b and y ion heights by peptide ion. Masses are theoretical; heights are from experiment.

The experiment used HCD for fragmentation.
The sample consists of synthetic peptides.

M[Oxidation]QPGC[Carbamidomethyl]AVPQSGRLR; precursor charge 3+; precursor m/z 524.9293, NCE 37
175.119 : 11.0 = y1
276.101 : 13.0 = b2
288.203 : 2.0 = y2
407.238 : 23.0 = y7(2+)
456.772 : 8.0 = y8(2+)
492.291 : 9.0 = y9(2+)
501.326 : 1.0 = y4
572.306 : 10.0 = y10(2+)
588.358 : 2.0 = y5
600.817 : 27.0 = y11(2+)
649.343 : 100.0 = y12(2+)
713.373 : 2.0 = y13(2+)
716.416 : 1.0 = y6
813.469 : 31.0 = y7
912.537 : 2.0 = y8
983.574 : 2.0 = y9

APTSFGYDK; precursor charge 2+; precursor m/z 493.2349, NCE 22
147.113 : 3.0 = y1
169.097 : 18.0 = b2
262.140 : 2.0 = y2
270.145 : 6.0 = b3
357.177 : 3.0 = b4
409.190 : 8.0 = y7(2+)
457.716 : 100.0 = y8(2+)
482.225 : 8.0 = y4
504.245 : 2.0 = b5
629.293 : 11.0 = y5
716.325 : 18.0 = y6
817.373 : 48.0 = y7
839.357 : 3.0 = b8
914.425 : 6.0 = y8

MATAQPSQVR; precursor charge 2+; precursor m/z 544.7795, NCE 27
175.119 : 3.0 = y1
203.085 : 15.0 = b2
274.187 : 1.0 = y2
293.669 : 1.0 = y5(2+)
304.133 : 11.0 = b3
357.698 : 2.0 = y6(2+)
375.170 : 6.0 = b4
443.741 : 5.0 = y8(2+)
479.259 : 2.0 = y9(2+)
489.278 : 2.0 = y4
503.228 : 10.0 = b5
586.331 : 100.0 = y5
714.389 : 30.0 = y6
785.426 : 19.0 = y7
886.474 : 19.0 = y8
957.511 : 7.0 = y9

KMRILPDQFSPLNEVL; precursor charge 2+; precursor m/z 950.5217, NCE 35
132.102 : 7.0 = y1
231.170 : 18.0 = y2
416.244 : 18.0 = b3
474.256 : 4.0 = y4
491.779 : 11.0 = b8(2+)
529.328 : 19.0 = b4
565.313 : 12.0 = b9(2+)
608.829 : 39.0 = b10(2+)
642.412 : 100.0 = b5
657.355 : 21.0 = b11(2+)
684.393 : 24.0 = y6
713.897 : 22.0 = b12(2+)
739.465 : 8.0 = b6
770.919 : 28.0 = b13(2+)
771.425 : 25.0 = y7
835.440 : 52.0 = b14(2+)
854.492 : 82.0 = b7
884.974 : 13.0 = b15(2+)
982.550 : 30.0 = b8
1129.619 : 33.0 = b9
1216.651 : 62.0 = b10
1426.787 : 9.0 = b12
1540.830 : 3.0 = b13

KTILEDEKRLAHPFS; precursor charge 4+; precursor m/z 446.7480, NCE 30
106.050 : 39.7 = y1
230.150 : 10.3 = b2
253.118 : 33.3 = y2
343.234 : 42.3 = b3
350.171 : 100.0 = y3
362.201 : 15.4 = y9(3+)
400.544 : 3.8 = y10(3+)
456.318 : 26.9 = b4
478.277 : 11.5 = y8(2+)
478.940 : 89.7 = b12(3+)
479.266 : 68.0 = b8(2+)
481.253 : 15.4 = y12(3+)
487.230 : 2.6 = y4
511.291 : 16.7 = b13(3+)
542.799 : 15.4 = y9(2+)
552.630 : 6.4 = y14(3+)
560.314 : 3.8 = b14(3+)
585.361 : 3.8 = b5
600.312 : 42.3 = y10(2+)
649.377 : 2.6 = b11(2+)
664.833 : 42.3 = y11(2+)
700.388 : 16.7 = b6
717.907 : 28.2 = b12(2+)
721.375 : 59.0 = y12(2+)
777.917 : 3.8 = y13(2+)
955.547 : 2.6 = y8

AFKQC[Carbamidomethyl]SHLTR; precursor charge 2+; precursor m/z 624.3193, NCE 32
175.119 : 16.0 = y1
219.113 : 5.0 = b2
276.167 : 25.0 = y2
347.208 : 6.0 = b3
389.251 : 10.0 = y3
475.266 : 17.0 = b4
515.267 : 89.0 = y8(2+)
526.310 : 14.0 = y4
588.801 : 28.0 = y9(2+)
613.342 : 22.0 = y5
773.372 : 71.0 = y6
901.431 : 100.0 = y7
1029.526 : 30.0 = y8
1073.520 : 5.0 = b9

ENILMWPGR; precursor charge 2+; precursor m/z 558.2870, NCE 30
175.119 : 16.0 = y1
244.093 : 50.0 = b2
258.140 : 2.0 = y4(2+)
329.193 : 50.0 = y3
357.177 : 28.0 = b3
470.261 : 7.0 = b4
515.273 : 77.0 = y4
646.313 : 100.0 = y5
759.397 : 84.0 = y6
872.481 : 20.0 = y7

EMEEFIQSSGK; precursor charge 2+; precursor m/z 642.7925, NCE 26
147.113 : 4.0 = y1
204.134 : 12.0 = y2
261.090 : 28.0 = b2
291.166 : 20.0 = y3
310.174 : 2.0 = y6(2+)
378.198 : 63.0 = y4
383.708 : 3.0 = y7(2+)
390.133 : 13.0 = b3
506.257 : 81.0 = y5
512.751 : 4.0 = y9(2+)
519.176 : 6.0 = b4
578.271 : 5.0 = y10(2+)
619.341 : 93.0 = y6
666.244 : 8.0 = b5
766.409 : 100.0 = y7
779.328 : 4.0 = b6
895.452 : 65.0 = y8
994.419 : 1.0 = b8
1024.495 : 78.0 = y9
1155.535 : 2.0 = y10

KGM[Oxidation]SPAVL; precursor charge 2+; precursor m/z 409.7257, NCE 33
132.102 : 82.0 = y1
186.124 : 1.0 = b2
231.170 : 14.0 = y2
259.126 : 4.0 = b5(2+)
333.159 : 4.0 = b3
420.191 : 17.0 = b4
517.244 : 2.0 = b5
588.281 : 100.0 = b6
687.349 : 33.0 = b7

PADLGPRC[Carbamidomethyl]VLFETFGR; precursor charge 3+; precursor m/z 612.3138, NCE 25
169.097 : 16.7 = b2
284.124 : 16.7 = b3
397.208 : 5.6 = b4
434.211 : 5.6 = b8(2+)
480.257 : 11.1 = y4
483.745 : 22.2 = b9(2+)
540.287 : 33.3 = b10(2+)
609.299 : 16.7 = y5
613.821 : 11.1 = b11(2+)
678.342 : 5.6 = b12(2+)
691.356 : 22.2 = y11(2+)
719.867 : 55.6 = y12(2+)
756.367 : 27.8 = y6
776.409 : 33.3 = y13(2+)
833.922 : 100.0 = y14(2+)
869.452 : 77.8 = y7
966.483 : 5.6 = b9
1079.567 : 5.6 = b10

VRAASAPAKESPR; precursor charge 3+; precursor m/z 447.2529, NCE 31
175.119 : 8.0 = y1
256.177 : 2.0 = b2
272.172 : 5.0 = y2
278.664 : 2.0 = b6(2+)
308.674 : 15.0 = y5(2+)
327.190 : 4.0 = b7(2+)
344.193 : 3.0 = y6(2+)
359.204 : 26.0 = y3
392.719 : 48.0 = y7(2+)
398.251 : 2.0 = b4
428.238 : 3.0 = y8(2+)
485.283 : 16.0 = b5
488.246 : 75.0 = y4
491.277 : 8.0 = b10(2+)
534.793 : 2.0 = b11(2+)
542.791 : 5.0 = y11(2+)
556.320 : 100.0 = b6
616.341 : 43.0 = y5
653.373 : 1.0 = b7
687.378 : 35.0 = y6
724.410 : 31.0 = b8
784.431 : 13.0 = y7